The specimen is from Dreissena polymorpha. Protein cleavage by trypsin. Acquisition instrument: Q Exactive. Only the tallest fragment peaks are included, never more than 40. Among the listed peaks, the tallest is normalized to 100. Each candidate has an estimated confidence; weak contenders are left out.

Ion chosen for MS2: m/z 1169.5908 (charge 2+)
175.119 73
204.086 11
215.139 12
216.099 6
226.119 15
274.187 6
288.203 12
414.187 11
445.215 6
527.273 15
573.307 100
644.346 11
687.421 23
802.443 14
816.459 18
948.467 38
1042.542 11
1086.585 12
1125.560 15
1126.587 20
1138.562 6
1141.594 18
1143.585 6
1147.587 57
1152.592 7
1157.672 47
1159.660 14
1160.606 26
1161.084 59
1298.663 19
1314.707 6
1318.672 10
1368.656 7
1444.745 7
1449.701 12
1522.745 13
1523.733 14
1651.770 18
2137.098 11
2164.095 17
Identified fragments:
175.119	y1 +R
288.203	y2 +L
687.421	y6
816.459	y7 +E
1042.542	y9 +PE
1143.585	y10 +T
1444.745	y13 +MGI
215.139	b2 +LT
1522.745	b14
1651.770	b15 +E
2164.095	b20
1126.587	y10-NH3
1160.606	precursor-H2O(2+)
1161.084	precursor-NH3(2+)
First choice: LTVEAMNIMGITPEEQSALLR and a sodium ion in place of a proton (+21.982 Da), position not fixed by the fragments
P(correct): 40%
Competing matches: other, probability 60%